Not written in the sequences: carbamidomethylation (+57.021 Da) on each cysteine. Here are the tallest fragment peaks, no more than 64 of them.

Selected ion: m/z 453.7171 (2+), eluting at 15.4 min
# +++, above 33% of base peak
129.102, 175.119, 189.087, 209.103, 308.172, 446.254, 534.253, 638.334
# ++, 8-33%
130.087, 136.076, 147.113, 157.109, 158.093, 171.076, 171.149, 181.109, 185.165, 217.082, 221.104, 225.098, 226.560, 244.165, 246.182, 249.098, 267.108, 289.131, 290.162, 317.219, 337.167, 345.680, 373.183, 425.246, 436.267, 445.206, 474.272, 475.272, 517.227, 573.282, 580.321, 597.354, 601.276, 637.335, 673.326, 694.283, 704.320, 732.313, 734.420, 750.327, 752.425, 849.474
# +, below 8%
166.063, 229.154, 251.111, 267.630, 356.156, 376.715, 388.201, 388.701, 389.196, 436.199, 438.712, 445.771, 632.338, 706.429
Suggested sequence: SERPMMR, 90%
Mods: none
Monoisotopic mass: 905.4211 Da
Error: -1.6 ppm
Intensity explained: 39%
Backbone bonds with an ion: 4 of 6
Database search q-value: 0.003
From protein: pullulanase (Ferpe_1793, H9UEA3)
Location: 515-521
Neutral mass: 905.420 Da
Order not fixed by the main ion series: S1-E2, P4-M5
Annotated peaks:
mz,ion
157.109,y1-H2O
158.093,y1-NH3
175.119,y1
189.087,a2
217.082,b2
267.630,y4++
289.131,y2-NH3
337.167,y5-NH3++
345.680,y5++
356.156,b3-NH3
373.183,b3
445.206,prec-NH3++
517.227,y4-NH3
534.253,y4
573.282,a5
601.276,b5
673.326,y5-NH3
704.320,a6
732.313,b6

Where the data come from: Species: Fervidobacterium pennivorans DSM 9078. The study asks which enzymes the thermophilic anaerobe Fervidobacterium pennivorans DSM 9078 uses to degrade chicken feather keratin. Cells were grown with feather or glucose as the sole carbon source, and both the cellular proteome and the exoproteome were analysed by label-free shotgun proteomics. Sample conditions: strain: DSM 9078; genome: CP003260. The digest was prepared with trypsin. The spectra were recorded on Orbitrap Exploris 480.